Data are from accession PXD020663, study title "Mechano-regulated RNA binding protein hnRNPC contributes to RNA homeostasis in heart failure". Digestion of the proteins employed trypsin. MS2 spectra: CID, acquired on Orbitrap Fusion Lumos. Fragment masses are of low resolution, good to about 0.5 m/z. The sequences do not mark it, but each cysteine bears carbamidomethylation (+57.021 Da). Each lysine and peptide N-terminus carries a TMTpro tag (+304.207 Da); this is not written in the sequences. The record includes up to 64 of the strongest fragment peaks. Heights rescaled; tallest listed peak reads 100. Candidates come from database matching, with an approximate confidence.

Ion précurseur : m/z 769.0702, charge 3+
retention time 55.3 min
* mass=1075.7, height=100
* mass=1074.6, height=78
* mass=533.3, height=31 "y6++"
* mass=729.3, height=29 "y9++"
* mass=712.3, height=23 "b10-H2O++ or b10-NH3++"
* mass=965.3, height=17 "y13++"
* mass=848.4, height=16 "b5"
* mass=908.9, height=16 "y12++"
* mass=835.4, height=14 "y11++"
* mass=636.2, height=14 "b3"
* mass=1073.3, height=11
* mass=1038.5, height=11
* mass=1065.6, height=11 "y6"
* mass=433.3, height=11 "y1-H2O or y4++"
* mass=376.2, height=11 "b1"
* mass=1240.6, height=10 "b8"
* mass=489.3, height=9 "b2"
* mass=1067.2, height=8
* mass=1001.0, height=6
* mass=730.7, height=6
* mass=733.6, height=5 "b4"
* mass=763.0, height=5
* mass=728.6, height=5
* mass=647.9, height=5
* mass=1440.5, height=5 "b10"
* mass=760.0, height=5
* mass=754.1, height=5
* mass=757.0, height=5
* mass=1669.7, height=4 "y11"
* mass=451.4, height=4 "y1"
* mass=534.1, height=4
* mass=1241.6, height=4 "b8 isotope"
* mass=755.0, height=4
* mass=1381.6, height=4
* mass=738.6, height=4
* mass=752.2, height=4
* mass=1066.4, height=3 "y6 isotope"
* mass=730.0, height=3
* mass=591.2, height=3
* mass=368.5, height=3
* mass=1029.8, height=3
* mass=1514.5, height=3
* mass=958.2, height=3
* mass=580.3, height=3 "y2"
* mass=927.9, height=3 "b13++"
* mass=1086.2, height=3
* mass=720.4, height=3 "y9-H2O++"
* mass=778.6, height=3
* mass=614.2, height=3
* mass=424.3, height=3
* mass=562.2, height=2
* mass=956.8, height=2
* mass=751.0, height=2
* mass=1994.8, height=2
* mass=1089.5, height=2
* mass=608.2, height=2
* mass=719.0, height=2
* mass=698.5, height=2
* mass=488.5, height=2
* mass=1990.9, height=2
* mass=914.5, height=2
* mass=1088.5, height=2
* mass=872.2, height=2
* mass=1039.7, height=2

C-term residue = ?
Residue: lysine (K).

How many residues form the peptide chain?
Residues: 14.

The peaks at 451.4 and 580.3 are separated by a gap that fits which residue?
The step is 128.9; glutamate (E) has residue mass 129.0 and matches it.

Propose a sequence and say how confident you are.
AIFPDNYDAEEREK (confident, 99%)

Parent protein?
Inactive ADP-ribosyltransferase ARH2 (ADPRHL1, Q8NDY3), residues 245 to 258.

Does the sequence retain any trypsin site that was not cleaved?
missed=1; after R12.